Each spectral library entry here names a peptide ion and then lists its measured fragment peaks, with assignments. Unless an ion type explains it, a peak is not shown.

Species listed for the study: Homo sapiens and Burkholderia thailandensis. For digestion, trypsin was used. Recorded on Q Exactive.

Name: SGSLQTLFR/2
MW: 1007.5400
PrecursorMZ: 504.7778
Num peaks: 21
101.07 12 imm Q
117.07 12 a2
120.08 37 imm F
145.06 33 b2
173.13 33 internal SL-CO
175.12 32 y1
201.12 16 internal SL
204.10 8 a3
214.08 24 b3-H2O
232.09 43 b3
242.15 15 internal LQ
322.19 27 y2
323.69 10 y5-H2O(2+)
327.17 15 b4-H2O
435.27 19 y3
536.32 84 y4
646.37 23 y5-H2O
647.35 34 y5-NH3
664.38 100 y5
777.46 34 y6
864.49 16 y7
ID confidence: secure, 99%

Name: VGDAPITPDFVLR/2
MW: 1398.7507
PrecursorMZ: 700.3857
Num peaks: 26
120.08 7 imm F
129.10 5 a2
157.10 9 b2
175.12 8 y1
183.15 27 internal PI-CO
185.16 6 internal VL-CO
211.15 19 internal PI
213.16 3 internal VL
215.14 4 internal IT
244.09 9 internal GDA
272.12 60 b3
294.18 3 internal PIT-H2O
312.19 16 internal PIT
315.17 27 a4
343.16 19 b4
424.24 6 y7(2+)
440.21 4 b5
520.30 11 y9-H2O(2+)
529.31 33 y9(2+)
534.34 19 y4
553.30 4 b6
746.42 61 y6
847.47 55 y7
960.55 17 y8
1057.60 100 y9
1300.69 3 y12
ID confidence: secure, 99%

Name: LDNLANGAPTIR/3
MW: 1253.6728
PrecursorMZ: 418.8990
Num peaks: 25
172.07 4 internal NG
175.12 16 y1
187.14 43 internal TI-CO
199.11 3 internal PT
200.14 6 internal NL-CO
201.12 11 a2
215.14 7 internal TI
228.13 3 internal NL
229.12 4 b2
230.08 5 internal DN
243.65 26 y4(2+)
271.18 5 y2-NH3
288.20 4 y2
343.16 13 b3
389.25 14 y3
414.20 3 internal DNLA
428.25 5 a4
456.24 7 b4
468.30 7 y4-H2O
469.28 8 y4-NH3
486.30 100 y4
527.28 5 b5
614.36 5 y6
681.33 7 b7-NH3
698.34 8 b7
ID confidence: secure, 99%

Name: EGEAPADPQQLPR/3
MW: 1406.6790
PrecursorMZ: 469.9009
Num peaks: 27
101.07 14 imm Q
102.06 23 a1
141.10 19 internal AP-CO
169.06 22 b2-H2O
169.10 20 internal AP
175.12 26 y1
187.07 12 b2
201.09 20 internal EA
226.12 33 internal PQ
242.15 10 internal QL
255.15 18 y2-NH3
272.17 39 y2
284.12 100 internal PAD
298.10 46 b3-H2O
316.11 12 b3
354.18 10 internal PQQ
355.16 16 internal GEAP
361.20 30 y6-NH3(2+)
369.14 19 b4-H2O
369.72 64 y6(2+)
385.26 30 y3
387.15 13 b4
511.27 11 y9(2+)
513.32 83 y4
624.35 25 y5-NH3
641.37 33 y5
738.43 61 y6
ID confidence: secure, 99%